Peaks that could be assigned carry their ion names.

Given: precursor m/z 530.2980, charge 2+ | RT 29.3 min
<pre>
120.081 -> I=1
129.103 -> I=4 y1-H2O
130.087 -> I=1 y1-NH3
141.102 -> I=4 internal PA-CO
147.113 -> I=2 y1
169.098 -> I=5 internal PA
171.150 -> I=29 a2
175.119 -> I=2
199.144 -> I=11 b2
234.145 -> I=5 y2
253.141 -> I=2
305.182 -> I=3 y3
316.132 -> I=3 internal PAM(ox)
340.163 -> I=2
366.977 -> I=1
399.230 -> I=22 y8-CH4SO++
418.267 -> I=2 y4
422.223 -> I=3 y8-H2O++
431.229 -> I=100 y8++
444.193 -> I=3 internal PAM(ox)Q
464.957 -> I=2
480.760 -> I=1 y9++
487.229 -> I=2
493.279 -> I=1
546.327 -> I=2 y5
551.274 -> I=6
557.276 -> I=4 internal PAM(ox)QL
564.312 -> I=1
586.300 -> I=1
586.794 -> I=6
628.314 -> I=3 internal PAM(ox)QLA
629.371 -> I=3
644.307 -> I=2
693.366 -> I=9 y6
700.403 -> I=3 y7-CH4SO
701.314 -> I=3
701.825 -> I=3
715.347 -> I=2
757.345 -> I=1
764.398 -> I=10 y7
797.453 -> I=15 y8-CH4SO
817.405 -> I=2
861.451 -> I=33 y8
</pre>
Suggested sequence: VVPAM(ox)QLASK
Confidence in the match: 0.99
Molecular formula: C46H82N12O14S
Explained intensity: 86%
Bonds covered: 9 of 9
Source protein: MAU2 chromatid cohesion factor homolog (MAU2, Q9Y6X3)
Residues: 522-531
Species: Homo sapiens
Order not fixed by the main ion series: none

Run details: Species: Homo sapiens. Fragmentation mode: HCD.